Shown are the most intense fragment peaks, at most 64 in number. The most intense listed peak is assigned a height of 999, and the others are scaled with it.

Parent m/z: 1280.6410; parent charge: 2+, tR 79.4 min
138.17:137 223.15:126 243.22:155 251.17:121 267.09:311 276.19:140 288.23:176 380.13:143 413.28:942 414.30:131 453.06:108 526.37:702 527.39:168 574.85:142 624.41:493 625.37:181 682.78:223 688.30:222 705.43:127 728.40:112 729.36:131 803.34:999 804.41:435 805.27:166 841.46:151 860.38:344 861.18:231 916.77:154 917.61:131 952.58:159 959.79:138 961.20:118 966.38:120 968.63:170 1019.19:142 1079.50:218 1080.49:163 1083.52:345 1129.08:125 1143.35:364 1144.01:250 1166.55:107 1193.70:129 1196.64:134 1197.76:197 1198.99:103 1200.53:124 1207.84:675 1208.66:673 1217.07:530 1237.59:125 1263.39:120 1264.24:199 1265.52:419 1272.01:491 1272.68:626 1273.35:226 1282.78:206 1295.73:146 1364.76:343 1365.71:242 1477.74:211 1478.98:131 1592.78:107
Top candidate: RMPCAEDYLSVVLNQLCVLHEK, 99%
Mods: none; Chemical formula: C111H182N30O33S3; Monoisotopic mass: 2559.2648 Da; Organism: Homo sapiens; Observed mass: 2559.267 Da; Stretches of unproven order: R1-M2, P3-E6, N14-Q15
Fragment annotation:
276.19,y2
413.28,y3
526.37,y4
625.37,y5
728.40,y6
841.46,y7
1083.52,y9
1196.64,y10
1295.73,y11
288.23,b2
688.30,b6
803.34,b7
966.38,b8
1079.50,b9
1166.55,b10
1265.52,b11
1364.76,b12
1477.74,b13
860.38,b15^2+
968.63,b17^2+
1143.35,b20^2+
1207.84,b21^2+
952.58,y8-NH3
1237.59,a11
1272.01,parent-H2O^2+
414.30,y3 iso1
527.39,y4 iso1
804.41,b7 iso1
1080.49,b9 iso1
1365.71,b12 iso1

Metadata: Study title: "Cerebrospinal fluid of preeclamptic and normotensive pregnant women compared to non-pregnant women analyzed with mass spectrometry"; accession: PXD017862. Organism: Homo sapiens. Sample conditions: material: cerebrospinal fluid; clinical group: non-pregnant. Proteins were proteolysed with trypsin. Instrument and fragmentation method: Orbitrap Fusion Lumos, HCD. Fragment masses are of low resolution, good to about 0.5 m/z.